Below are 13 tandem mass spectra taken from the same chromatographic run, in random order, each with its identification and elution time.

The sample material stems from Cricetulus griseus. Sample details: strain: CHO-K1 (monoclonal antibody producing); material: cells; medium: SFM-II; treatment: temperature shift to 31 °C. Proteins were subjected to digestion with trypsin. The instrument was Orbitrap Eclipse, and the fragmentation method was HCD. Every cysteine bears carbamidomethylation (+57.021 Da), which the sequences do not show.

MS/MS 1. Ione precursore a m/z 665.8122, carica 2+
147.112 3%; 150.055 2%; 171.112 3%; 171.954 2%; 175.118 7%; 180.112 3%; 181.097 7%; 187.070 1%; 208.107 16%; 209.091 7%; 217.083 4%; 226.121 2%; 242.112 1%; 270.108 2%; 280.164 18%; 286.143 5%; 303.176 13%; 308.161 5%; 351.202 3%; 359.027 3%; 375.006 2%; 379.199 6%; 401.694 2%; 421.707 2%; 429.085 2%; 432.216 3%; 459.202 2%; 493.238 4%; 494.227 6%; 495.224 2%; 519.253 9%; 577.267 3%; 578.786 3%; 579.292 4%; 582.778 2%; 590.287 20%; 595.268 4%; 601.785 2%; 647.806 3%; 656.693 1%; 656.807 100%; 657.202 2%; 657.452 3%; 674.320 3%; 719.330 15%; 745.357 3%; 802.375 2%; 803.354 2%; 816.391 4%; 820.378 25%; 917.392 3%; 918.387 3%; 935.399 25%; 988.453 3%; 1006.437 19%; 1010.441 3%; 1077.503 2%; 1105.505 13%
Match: QPVADTEASEQR
Reliability: 99%
Runners-up: n/a
Marked peaks: parent-H2O++ = 656.807; y8 = 935.399; y7 = 820.378; y5 = 590.287; y9 = 1006.437; b2-H2O = 208.107; y6 = 719.330; y2 = 303.176; y10 = 1105.505; y4 = 519.253; y1 = 175.118; b2-NH3 = 209.091; b5-NH3 = 494.227; b4-NH3 = 379.199; b3-NH3 = 308.161; b6-NH3 = 595.268; int DT = 217.083; b5-H2O = 493.238; y8-NH3 = 918.387; y8-H2O = 917.392; b10-H2O = 1010.441; y3 = 432.216; int VA = 171.112; y8-H2O++ = 459.202; y7-NH3 = 803.354; y7-H2O = 802.375; y11++ = 601.785; b2 = 226.121; int AD = 187.070
Elution time: 26.2 minutes

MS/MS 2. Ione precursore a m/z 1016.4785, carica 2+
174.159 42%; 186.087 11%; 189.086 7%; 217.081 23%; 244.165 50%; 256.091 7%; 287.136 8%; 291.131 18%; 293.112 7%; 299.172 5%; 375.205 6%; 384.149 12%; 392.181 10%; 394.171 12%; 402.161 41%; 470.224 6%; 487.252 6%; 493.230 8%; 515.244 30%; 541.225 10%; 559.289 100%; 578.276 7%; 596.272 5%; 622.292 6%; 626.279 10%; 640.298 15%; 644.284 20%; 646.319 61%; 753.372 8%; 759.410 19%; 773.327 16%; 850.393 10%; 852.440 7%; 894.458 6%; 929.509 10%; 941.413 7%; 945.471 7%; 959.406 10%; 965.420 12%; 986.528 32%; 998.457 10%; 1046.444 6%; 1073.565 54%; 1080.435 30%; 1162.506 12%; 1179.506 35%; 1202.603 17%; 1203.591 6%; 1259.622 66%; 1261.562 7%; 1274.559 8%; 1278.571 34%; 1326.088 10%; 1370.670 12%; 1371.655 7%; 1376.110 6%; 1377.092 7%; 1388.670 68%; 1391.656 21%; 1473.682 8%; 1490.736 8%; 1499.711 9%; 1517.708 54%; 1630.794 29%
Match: DTGQLEEGESGGLLSPSMPK
Reliability: 99%
Runners-up: n/a
Marked peaks: y5 = 559.289; y14 = 1388.670; y13 = 1259.622; y6 = 646.319; y11 = 1073.565; y15 = 1517.708; y2 = 244.165; b4 = 402.161; y10 = 986.528; b5 = 515.244; y16 = 1630.794; b2 = 217.081; b6 = 644.284; y7 = 759.410; y12 = 1202.603; b7 = 773.327; y14-H2O = 1370.670; b4-H2O = 384.149; int GQ = 186.087; y9 = 929.509; b6-H2O = 626.279; y15-H2O = 1499.711; int TGQ = 287.136; b15 = 1473.682; a2 = 189.086; b3-H2O = 256.091; y14-NH3 = 1371.655; a5 = 487.252; y3 = 375.205; int GQL = 299.172
Elution time: 88.0 minutes

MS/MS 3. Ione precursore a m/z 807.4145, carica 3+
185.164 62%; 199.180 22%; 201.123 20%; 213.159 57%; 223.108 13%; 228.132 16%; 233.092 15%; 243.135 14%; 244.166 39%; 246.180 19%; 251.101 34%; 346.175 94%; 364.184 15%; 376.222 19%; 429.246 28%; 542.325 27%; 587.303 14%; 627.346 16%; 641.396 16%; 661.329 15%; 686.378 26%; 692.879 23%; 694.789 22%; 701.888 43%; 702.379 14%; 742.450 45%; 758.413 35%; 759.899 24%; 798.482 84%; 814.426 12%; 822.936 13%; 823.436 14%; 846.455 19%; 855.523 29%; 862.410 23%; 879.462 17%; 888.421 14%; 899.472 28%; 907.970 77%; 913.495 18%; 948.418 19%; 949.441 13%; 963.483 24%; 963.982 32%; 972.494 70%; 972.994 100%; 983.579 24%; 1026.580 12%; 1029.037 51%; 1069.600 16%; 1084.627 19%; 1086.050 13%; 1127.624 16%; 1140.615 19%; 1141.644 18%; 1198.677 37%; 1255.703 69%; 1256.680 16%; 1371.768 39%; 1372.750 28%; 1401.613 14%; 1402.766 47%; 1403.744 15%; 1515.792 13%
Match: YSIIEGNQGSPFTIDPIRGEVK
Reliability: 99%
Runners-up: n/a
Marked peaks: y18++ 13C = 972.994; b3-H2O = 346.175; y7 = 798.482; y17++ = 907.970; y18++ = 972.494; y19++ = 1029.037; y12 = 1371.768; y14++ = 758.413; b2 = 251.101; y18-NH3++ = 963.982; y17-NH3++ = 899.472; y12++ = 686.378; y18-H2O++ = 963.483; int SI = 201.123; y2 = 246.180; y8 = 913.495; y16++ = 879.462; y11-H2O = 1256.680; y10 = 1127.624; b3 = 364.184; b2-H2O = 233.092; b8-NH3 = 888.421; int IE = 243.135; a2 = 223.108; y14 = 1515.792; y9 = 1026.580
Elution time: 95.9 minutes

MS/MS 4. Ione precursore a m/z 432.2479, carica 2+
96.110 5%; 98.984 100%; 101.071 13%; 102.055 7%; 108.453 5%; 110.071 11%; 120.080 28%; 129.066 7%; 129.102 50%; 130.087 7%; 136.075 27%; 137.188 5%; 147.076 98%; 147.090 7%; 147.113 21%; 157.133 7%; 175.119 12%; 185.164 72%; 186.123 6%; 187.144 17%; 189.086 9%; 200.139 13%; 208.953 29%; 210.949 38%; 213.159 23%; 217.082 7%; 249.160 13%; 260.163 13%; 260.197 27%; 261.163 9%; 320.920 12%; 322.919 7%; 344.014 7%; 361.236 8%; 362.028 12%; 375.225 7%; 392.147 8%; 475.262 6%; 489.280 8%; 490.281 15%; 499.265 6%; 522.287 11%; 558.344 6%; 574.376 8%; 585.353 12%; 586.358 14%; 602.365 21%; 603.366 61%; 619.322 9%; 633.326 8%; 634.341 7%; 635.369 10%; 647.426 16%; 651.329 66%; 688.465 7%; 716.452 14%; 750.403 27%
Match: LVEFDLK
Reliability: 99%
Runners-up: n/a
Marked peaks: a2 = 185.164; y5 = 651.329; y1-H2O = 129.102; imm F = 120.080; y2 = 260.197; y6 = 750.403; b2 = 213.159; y1 = 147.113; y4 = 522.287; int EFD = 392.147; y5-H2O = 633.326; imm E = 102.055; y1-NH3 = 130.087; y3 = 375.225
Elution time: 72.4 minutes

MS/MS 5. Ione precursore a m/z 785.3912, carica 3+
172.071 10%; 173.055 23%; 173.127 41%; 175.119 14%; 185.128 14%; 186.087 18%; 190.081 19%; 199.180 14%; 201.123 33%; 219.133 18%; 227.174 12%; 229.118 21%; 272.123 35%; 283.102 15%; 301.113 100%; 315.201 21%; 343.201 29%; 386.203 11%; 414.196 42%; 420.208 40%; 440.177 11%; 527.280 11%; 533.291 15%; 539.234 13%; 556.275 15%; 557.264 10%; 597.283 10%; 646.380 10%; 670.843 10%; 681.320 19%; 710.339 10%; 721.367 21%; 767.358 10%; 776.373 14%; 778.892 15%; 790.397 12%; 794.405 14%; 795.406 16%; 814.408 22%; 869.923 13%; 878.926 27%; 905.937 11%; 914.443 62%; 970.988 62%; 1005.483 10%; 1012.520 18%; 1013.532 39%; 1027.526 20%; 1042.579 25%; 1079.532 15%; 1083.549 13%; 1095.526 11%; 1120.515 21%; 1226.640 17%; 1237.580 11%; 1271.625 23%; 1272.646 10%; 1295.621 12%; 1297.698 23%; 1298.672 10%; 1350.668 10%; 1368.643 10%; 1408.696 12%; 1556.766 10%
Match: DGQILAEADGLSTNHWLIGTDK
Reliability: 99%
Runners-up: n/a
Marked peaks: b3 = 301.113; y17++ = 914.443; y18++ = 970.988; b4 = 414.196; int LS-CO = 173.127; y4 = 420.208; int AEA = 272.123; int LS = 201.123; y16++ = 878.926; b13 = 1271.625; b2 = 173.055; y15++ = 814.408; y13++ = 721.367; y19++ = 1027.526; int GQ = 186.087; y14++ = 778.892; b3-H2O = 283.102; y5 = 533.291; int IL-CO = 199.180; int LA = 185.128; int TNHW = 539.234; y16-H2O++ = 869.923; int IL = 227.174; y17-NH3++ = 905.937; b5 = 527.280; b21-H2O++ = 1095.526; a4 = 386.203; b14-NH3 = 1368.643; y6 = 646.380; b7-NH3 = 710.339; y14 = 1556.766
Elution time: 104.9 minutes

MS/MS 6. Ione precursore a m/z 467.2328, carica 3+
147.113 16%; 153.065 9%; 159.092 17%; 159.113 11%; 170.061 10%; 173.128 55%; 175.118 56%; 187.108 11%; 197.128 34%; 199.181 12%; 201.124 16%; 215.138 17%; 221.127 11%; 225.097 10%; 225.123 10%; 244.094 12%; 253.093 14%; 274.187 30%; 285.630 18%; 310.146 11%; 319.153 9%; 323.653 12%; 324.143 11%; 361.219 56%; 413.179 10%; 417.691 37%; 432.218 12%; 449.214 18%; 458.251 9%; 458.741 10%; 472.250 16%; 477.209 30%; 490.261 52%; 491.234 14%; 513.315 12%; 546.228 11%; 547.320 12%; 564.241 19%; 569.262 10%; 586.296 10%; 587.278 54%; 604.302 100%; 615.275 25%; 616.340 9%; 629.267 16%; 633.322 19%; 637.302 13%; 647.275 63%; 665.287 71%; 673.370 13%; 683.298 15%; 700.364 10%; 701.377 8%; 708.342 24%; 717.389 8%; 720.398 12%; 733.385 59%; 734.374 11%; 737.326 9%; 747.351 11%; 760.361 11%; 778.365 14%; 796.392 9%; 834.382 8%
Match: ELDHSTLNESVR
Reliability: 90%
Runners-up: n/a
Marked peaks: y5 = 604.302; b6-H2O = 665.287; y1 = 175.118; y3 = 361.219; y5-NH3 = 587.278; y4 = 490.261; b4-H2O = 477.209; y2 = 274.187; b5-H2O = 564.241; a2 = 215.138; y4-H2O = 472.250; b6 = 683.298; int DH = 253.093; b7-H2O = 778.365; int NE = 244.094; int SV-CO = 159.113; int SV = 187.108; y6-NH3 = 700.364; y5-H2O = 586.296; int HS = 225.097; b2-H2O = 225.123; y6 = 717.389
Elution time: 39.0 minutes

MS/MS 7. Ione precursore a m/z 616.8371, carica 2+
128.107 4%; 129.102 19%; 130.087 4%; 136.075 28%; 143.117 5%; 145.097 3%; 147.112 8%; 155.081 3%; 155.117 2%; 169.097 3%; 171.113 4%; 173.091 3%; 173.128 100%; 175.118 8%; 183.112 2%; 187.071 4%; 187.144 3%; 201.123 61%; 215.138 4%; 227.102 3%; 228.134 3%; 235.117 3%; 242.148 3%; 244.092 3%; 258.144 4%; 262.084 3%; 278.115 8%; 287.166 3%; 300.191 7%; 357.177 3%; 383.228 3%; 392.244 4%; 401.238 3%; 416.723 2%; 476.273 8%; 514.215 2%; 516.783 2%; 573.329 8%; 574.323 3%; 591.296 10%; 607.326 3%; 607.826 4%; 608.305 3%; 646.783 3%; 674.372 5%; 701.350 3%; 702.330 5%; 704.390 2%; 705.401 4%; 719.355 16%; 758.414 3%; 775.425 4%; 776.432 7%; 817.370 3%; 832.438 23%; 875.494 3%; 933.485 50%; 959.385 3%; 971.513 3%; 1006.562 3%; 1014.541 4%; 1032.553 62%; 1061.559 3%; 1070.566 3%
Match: TVVTLQDSLEK
Reliability: 99%
Runners-up: n/a
Marked peaks: a2 = 173.128; y9 = 1032.553; b2 = 201.123; y8 = 933.485; y7 = 832.438; y1-H2O = 129.102; y6 = 719.355; y5 = 591.296; y4 = 476.273; y1 = 147.112; b3 = 300.191; y6-NH3 = 702.330; y1-NH3 = 130.087; y9-H2O = 1014.541; int TL = 215.138; y2-H2O = 258.144; int TL-CO = 187.144; b4-H2O = 383.228; y6-H2O = 701.350; b4 = 401.238; int LQD = 357.177; int QD = 244.092; int LQ = 242.148; b2-H2O = 183.112; y7++ = 416.723; y9++ = 516.783
Elution time: 64.4 minutes

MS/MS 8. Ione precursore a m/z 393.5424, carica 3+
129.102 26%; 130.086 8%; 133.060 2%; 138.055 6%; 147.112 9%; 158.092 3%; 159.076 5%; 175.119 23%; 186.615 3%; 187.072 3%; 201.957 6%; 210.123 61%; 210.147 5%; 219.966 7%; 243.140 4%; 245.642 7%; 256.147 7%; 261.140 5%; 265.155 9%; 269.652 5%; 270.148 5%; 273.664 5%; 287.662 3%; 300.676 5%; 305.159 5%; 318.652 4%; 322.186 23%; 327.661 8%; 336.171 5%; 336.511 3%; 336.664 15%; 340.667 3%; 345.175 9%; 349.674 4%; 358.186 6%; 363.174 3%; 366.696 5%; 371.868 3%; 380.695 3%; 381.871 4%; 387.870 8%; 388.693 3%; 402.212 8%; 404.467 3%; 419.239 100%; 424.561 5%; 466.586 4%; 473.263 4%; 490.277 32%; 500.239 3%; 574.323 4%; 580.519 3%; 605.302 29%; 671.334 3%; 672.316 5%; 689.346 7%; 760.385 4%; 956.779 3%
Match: KKDTTDAPFR
Reliability: 99%
Runners-up: n/a
Marked peaks: y3 = 419.239; y3++ = 210.123; y4 = 490.277; y5 = 605.302; b2++ = 129.102; y1 = 175.119; y2 = 322.186; b6-NH3++ = 336.664; b6++ = 345.175; y3-NH3 = 402.212; parent-NH3+++ = 387.870; b6 = 689.346; y4++ = 245.642; y2-NH3 = 305.159; int DA-CO = 159.076; b6-NH3 = 672.316; b6-H2O++ = 336.171; b7 = 760.385; b5 = 574.323; y1-NH3 = 158.092; b6-H2O = 671.334; int DA = 187.072; b7++ = 380.695; b5++ = 287.662; b3++ = 186.615
Elution time: 20.0 minutes

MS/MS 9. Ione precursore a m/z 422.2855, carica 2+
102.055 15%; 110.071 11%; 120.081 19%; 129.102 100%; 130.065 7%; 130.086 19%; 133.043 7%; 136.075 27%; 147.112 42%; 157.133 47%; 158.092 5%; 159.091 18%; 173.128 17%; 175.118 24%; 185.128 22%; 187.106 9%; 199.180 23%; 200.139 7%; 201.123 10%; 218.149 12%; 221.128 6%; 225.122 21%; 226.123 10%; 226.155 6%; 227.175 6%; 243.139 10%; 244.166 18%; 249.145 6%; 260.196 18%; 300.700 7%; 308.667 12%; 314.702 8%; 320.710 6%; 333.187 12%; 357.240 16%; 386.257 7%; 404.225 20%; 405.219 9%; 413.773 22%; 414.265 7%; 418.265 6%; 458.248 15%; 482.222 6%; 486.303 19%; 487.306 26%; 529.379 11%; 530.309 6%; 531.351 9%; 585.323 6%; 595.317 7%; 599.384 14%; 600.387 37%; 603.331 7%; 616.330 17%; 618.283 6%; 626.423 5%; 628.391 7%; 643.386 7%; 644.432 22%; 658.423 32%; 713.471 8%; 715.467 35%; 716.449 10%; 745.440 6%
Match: KALLSLAK
Reliability: 99%
Runners-up: n/a
Marked peaks: y1-H2O = 129.102; y1 = 147.112; y7 = 715.467; parent-NH3++ = 413.773; y6 = 644.432; y1-NH3 = 130.086; y2 = 218.149; y2-NH3 = 201.123; y5 = 531.351; b2 = 200.139; y4 = 418.265; b6 = 626.423
Elution time: 41.3 minutes

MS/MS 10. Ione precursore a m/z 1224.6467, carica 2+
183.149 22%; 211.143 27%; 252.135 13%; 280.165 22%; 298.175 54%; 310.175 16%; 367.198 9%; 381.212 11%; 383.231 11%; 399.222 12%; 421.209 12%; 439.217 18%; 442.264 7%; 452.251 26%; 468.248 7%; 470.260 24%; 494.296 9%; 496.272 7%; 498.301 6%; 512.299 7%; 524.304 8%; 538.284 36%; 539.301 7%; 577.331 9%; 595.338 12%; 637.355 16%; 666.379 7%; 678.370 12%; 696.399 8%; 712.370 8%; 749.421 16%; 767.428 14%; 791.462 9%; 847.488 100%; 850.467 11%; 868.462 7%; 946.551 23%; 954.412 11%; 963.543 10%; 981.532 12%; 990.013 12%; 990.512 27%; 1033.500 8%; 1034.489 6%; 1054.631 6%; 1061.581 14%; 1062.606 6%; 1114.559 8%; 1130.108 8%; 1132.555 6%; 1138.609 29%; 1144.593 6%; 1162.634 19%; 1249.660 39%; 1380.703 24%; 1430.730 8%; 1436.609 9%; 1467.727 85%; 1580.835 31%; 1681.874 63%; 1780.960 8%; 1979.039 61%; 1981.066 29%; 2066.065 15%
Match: ATPLSPTVTLSMSTDVPLVVEYK
Reliability: 99%
Runners-up: n/a
Marked peaks: y7 = 847.488; y13 = 1467.727; y15 = 1681.874; y18 = 1979.039; int PLS = 298.175; y11 = 1249.660; y4 = 538.284; y14 = 1580.835; y21++ = 1138.609; int PL = 211.143; y18++ 13C = 990.512; b5-H2O = 452.251; b5 = 470.260; y12 = 1380.703; y8 = 946.551; int PLS-H2O = 280.165; int PL-CO = 183.149; y10 = 1162.634; y3 = 439.217; y5 = 637.355; b8-H2O = 749.421; y2 = 310.175; y19 = 2066.065; b8 = 767.428; y9 = 1061.581; b3-H2O = 252.135; y18++ = 990.013; int TPLS = 399.222; y3-H2O = 421.209; b4 = 383.231; b9-H2O = 850.467; b10-H2O = 963.543; y21-NH3++ = 1130.108; y16 = 1780.960; a5 = 442.264; b9 = 868.462; int PLSPT = 496.272
Elution time: 121.7 minutes

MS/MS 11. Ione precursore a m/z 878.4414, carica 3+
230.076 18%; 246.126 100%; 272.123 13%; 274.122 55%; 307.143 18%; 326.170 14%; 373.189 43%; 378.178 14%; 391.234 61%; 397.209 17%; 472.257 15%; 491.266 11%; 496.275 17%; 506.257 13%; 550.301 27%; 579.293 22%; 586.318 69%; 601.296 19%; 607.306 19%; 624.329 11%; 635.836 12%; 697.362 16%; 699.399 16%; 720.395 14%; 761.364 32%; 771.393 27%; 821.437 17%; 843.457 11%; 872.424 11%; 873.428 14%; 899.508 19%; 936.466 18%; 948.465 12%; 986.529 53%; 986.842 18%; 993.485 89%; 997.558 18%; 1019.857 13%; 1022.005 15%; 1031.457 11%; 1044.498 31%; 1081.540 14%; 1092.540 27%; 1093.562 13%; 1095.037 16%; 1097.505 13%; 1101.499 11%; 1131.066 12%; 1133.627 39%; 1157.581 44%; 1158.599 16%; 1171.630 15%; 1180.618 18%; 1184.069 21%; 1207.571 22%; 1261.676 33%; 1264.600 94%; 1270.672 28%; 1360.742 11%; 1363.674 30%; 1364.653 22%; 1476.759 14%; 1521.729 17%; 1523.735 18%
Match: CIVVEEGKEILVGDVGDTITDPFK
Reliability: 90%
Runners-up: n/a
Marked peaks: a2 = 246.126; y12 = 1264.600; y9 = 993.485; y3 = 391.234; b2 = 274.122; b10 = 1157.581; b3 = 373.189; b9 = 1044.498; y13 = 1363.674; b11 = 1270.672; y10 = 1092.540; b14++ = 771.393; b10++ = 579.293; y11 = 1207.571; y5 = 607.306; b5 = 601.296; y8 = 936.466; y22++ = 1180.618; y7 = 821.437; b4 = 472.257; y6 = 720.395; y14 = 1476.759; y20++ = 1081.540; int VGD = 272.123; y4 = 506.257; y21++ = 1131.066; b11++ = 635.836; b18-H2O++ = 948.465
Likely co-fragmented peptide: APLDVQFSSLLPGDAVK, 2+, precursor 878.97. Ions: b4 = 397.209; b5 = 496.275; y6 = 586.318; b6 = 624.329; y7 = 699.399; b11 = 1171.630; y12 = 1261.676; y13 = 1360.742
Elution time: 112.6 minutes

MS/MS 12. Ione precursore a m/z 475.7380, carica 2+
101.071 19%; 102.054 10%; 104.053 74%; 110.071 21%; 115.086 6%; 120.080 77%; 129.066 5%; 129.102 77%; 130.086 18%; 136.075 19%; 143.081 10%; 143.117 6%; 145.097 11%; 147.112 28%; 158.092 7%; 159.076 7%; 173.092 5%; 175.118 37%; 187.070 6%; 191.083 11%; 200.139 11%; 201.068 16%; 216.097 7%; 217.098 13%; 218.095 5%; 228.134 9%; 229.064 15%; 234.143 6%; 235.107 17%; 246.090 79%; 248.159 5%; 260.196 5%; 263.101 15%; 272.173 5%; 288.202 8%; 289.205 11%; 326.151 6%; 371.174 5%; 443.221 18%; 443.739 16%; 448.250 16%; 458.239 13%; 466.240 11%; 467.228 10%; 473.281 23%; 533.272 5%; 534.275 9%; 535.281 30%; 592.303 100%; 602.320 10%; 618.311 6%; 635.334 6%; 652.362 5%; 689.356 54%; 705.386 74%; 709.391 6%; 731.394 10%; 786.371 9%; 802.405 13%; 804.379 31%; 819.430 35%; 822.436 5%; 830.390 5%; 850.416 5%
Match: MNLGSSSVR
Reliability: 99%
Runners-up: n/a
Marked peaks: y6 = 592.303; b2 = 246.090; y7 = 705.386; imm M = 104.053; y1 = 175.118; y8 = 819.430; y5 = 535.281; y4 = 448.250; b2-NH3 = 229.064; y8-NH3 = 802.405; int NL-CO = 200.139; parent-NH3++ = 467.228; int NL = 228.134; y1-NH3 = 158.092; a2 = 218.095
Elution time: 37.6 minutes

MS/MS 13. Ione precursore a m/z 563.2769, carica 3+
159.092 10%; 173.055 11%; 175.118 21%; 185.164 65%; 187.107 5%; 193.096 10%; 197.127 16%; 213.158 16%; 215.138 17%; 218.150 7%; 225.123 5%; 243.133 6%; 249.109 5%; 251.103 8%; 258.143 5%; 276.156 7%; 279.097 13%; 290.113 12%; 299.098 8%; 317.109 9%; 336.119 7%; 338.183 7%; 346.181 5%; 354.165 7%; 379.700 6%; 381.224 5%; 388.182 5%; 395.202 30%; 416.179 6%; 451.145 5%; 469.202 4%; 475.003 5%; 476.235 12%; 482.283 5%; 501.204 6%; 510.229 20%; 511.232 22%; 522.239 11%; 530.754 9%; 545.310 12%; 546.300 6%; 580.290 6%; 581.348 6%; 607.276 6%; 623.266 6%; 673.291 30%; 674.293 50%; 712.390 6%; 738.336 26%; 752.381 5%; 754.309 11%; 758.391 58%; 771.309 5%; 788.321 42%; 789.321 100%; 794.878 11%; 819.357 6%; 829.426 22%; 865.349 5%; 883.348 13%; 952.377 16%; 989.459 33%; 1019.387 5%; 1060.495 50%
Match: VLGGDSVACAPVSHYR
Reliability: 99%
Runners-up: n/a
Marked peaks: a2 = 185.164; y6 = 758.391; y9 = 1060.495; y8 = 989.459; y14++ = 738.336; y7 = 829.426; y1 = 175.118; b2 = 213.158; y9-NH3++ = 522.239; y15++ = 794.878; y9++ = 530.754; int GGDS = 317.109; y2 = 338.183; y6++ = 379.700; y10++ = 580.290; int SVA = 258.143
Elution time: 53.5 minutes